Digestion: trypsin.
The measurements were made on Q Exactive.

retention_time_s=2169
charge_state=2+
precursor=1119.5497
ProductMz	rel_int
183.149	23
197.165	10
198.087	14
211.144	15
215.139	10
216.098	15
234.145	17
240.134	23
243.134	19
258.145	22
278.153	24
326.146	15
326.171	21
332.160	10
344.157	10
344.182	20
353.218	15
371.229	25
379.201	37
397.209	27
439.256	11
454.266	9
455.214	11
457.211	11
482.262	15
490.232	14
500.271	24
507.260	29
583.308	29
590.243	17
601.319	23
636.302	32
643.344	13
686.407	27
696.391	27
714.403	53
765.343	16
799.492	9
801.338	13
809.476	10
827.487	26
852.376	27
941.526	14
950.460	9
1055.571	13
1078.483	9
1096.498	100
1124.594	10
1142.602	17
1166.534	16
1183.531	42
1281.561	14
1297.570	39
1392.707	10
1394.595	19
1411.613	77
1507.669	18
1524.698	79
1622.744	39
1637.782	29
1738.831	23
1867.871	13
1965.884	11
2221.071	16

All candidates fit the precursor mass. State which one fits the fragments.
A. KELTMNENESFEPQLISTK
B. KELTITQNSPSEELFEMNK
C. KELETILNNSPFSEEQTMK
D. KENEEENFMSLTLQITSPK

Option: C; peptide: KELETILNNSPFSEEQTMK.

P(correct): 98%
Labelled peaks:
m/z 278.153: y2+
m/z 379.201: y3+
m/z 507.260: y4+
m/z 636.302: y5+
m/z 765.343: y6+
m/z 852.376: y7+
m/z 1096.498: y9+
m/z 1183.531: y10+
m/z 1297.570: y11+
m/z 1411.613: y12+
m/z 1524.698: y13+
m/z 1637.782: y14+
m/z 1738.831: y15+
m/z 1867.871: y16+
m/z 258.145: b2+
m/z 371.229: b3+
m/z 500.271: b4+
m/z 601.319: b5+
m/z 714.403: b6+
m/z 827.487: b7+
m/z 941.526: b8+
m/z 1055.571: b9+
m/z 1142.602: b10+
m/z 490.232: y4-NH3+
m/z 1078.483: y9-H2O+
m/z 1394.595: y12-NH3+
m/z 1507.669: y13-NH3+
m/z 240.134: b2-H2O+
m/z 353.218: b3-H2O+
m/z 482.262: b4-H2O+
m/z 583.308: b5-H2O+
m/z 696.391: b6-H2O+
m/z 809.476: b7-H2O+
m/z 1124.594: b10-H2O+
m/z 686.407: a6+
m/z 799.492: a7+
m/z 215.139: internal TI
m/z 243.134: internal EL
m/z 326.171: internal LET-H2O
m/z 332.160: internal SPF
m/z 344.182: internal LET
m/z 590.243: internal PFSEE